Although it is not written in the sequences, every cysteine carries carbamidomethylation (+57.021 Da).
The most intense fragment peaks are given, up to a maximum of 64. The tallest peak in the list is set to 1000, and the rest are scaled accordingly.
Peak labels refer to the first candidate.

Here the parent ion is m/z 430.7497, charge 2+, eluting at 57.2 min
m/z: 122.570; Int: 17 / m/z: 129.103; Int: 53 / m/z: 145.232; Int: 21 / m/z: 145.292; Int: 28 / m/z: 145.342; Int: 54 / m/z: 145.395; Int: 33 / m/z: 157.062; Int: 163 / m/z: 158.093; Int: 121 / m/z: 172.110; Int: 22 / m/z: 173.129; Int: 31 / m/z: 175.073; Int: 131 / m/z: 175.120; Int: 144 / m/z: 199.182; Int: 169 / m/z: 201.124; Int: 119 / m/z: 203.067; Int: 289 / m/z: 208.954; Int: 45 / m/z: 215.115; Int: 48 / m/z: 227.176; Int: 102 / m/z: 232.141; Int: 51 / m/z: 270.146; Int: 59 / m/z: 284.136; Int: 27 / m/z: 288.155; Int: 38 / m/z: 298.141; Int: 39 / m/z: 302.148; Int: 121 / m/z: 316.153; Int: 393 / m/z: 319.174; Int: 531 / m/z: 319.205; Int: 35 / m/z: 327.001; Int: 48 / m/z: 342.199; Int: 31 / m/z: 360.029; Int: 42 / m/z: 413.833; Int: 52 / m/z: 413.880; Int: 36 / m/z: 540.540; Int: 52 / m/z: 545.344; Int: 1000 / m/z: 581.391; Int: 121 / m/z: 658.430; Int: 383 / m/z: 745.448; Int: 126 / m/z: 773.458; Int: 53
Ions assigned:
545.34,y5
319.17,y3
316.15,b3
658.43,y6
203.07,b2
199.18,internal-LL-CO
175.12,y1
175.07,a2
158.09,y1-NH3
302.15,y3-NH3
201.12,internal-LS
227.18,internal-LL
773.46,y7
232.14,y2
215.12,y2-NH3
298.14,b3-H2O
288.16,a3
173.13,internal-LS-CO
Assignment: SDLLLSGR (confidence 0.99)
Elemental formula: C36H65N11O13 | Calculated monoisotopic mass: 859.4763 Da | Precursor mass error: +9.9 ppm | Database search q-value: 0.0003 | From protein: Protein arginine N-methyltransferase 5 (PRMT5, O14744) | Location: 69-76

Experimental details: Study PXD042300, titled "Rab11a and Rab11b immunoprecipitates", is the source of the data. The sample was sourced from Homo sapiens. The sample: strain: HEK293T; material: cell lysate immunoprecipitate; genotype: transient overexpression of 3xFLAG-RAB11A; treatment: pull-down bait: FLAG-RAB11A; extract: anti-FLAG M2 immunoprecipitate, SDS-PAGE in-gel trypsin digest. Digestion was done with trypsin. Spectra were recorded on Q Exactive HF using HCD fragmentation.